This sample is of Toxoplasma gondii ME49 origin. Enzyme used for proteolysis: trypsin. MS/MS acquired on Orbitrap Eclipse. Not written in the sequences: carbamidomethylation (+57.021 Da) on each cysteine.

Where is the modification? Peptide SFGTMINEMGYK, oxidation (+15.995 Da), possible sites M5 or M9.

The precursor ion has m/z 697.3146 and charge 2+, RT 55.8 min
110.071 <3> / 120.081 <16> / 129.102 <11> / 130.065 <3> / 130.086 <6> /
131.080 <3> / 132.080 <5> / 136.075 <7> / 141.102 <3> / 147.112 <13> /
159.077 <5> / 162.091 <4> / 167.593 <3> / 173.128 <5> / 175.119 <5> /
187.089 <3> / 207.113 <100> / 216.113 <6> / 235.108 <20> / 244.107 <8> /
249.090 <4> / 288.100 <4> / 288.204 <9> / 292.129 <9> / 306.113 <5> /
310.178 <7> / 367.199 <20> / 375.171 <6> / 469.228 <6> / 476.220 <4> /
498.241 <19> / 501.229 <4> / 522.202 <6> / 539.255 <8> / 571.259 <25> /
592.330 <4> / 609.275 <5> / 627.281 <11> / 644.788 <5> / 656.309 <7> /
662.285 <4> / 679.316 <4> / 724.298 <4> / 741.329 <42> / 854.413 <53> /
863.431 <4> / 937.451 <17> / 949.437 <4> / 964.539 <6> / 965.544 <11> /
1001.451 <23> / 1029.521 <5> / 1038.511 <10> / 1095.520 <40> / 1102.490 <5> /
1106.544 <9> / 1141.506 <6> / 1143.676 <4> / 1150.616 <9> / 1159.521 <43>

The ion evidence from y4 at 498.241, y6 at 741.329 and y7 at 854.413 matches a modified M5 and not a modification on M9. M5 is the site: SFGTM[Oxidation]INEMGYK.

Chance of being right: 90%
Fragment ions: imm(F) 120.081, y1-H2O 129.102, y1-NH3 130.086, int. GT-CO 131.080, imm(Y) 136.075, y1 147.112, int. GT 159.077, a2 207.113, b2 235.108, int. TM[Oxidation] 249.090, int. GTM[Oxidation]-H2O 288.100, b3 292.129, int. GTM[Oxidation] 306.113, y2 310.178, y3 367.199, b4-H2O 375.171, y8-CH4SO^2 469.228, int. TM[Oxidation]IN 476.220, y4 498.241, y8^2 501.229, b5-H2O 522.202, y10-H2O^2 571.259, y5-H2O 609.275, y5 627.281, y11-H2O^2 644.788, y6-NH3 724.298, y6 741.329, y7 854.413, y8-CH4SO 937.451, y8 1001.451, y10-CH4SO 1095.520, y9 1102.490, y10-H2O 1141.506, y10 1159.521